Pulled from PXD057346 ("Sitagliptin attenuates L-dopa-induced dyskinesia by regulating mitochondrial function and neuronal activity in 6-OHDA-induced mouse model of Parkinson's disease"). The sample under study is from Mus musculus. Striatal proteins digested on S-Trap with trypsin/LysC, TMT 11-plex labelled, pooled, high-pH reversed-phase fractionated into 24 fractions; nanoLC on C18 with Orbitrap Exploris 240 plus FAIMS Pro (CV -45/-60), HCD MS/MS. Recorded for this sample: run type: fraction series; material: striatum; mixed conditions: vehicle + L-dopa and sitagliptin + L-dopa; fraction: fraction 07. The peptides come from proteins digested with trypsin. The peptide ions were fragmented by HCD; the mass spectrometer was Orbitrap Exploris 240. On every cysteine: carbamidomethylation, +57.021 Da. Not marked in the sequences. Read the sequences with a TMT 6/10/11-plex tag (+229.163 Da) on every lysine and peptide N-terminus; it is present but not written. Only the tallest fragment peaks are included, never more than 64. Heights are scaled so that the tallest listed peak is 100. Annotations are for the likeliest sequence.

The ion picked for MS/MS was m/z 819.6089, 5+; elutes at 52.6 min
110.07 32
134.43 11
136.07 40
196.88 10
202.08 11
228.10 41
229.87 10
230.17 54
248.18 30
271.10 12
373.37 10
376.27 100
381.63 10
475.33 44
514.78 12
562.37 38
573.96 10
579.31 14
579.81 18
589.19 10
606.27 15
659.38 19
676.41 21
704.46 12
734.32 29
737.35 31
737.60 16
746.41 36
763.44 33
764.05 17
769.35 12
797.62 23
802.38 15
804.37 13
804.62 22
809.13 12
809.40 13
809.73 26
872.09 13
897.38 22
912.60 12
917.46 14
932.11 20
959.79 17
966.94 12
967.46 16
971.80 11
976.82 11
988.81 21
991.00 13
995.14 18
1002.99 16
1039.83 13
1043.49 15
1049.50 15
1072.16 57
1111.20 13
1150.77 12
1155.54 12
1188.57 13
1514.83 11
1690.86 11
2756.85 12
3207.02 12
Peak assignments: 376.27 [y1+ +K], 475.33 [y2+ +V], 562.37 [y3+ +S], 676.41 [y4+ +N], 763.44 [y5+ +S], 606.27 [b3+ +SCE], 734.32 [b5+ +AG], 897.38 [b6+ +Y], 966.94 [b13++], 764.05 [b14+++ +K], 809.73 [b15+++ +H], 932.11 [b18+++ +FGY], 659.38 [y4-NH3+], 746.41 [y5-NH3+], 110.07 [Imm-H], 136.07 [Imm-Y], 230.17 [cleaved tag]
Candidate: SCEAGYSPSYKEDKHFGYTSYSVSNSVK
Estimated probability: 90%
Other possibilities: none
Modifications: only the fixed ones; Bonds covered: 12 of 27; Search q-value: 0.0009; Source protein: Cathepsin B (Ctsb, P10605); Taxon: Mus musculus; Measured neutral mass: 4093.008 Da; Residues whose order the peaks leave open: S1-E3, A4-G5, S7-D13, F16-Y18, T19-V23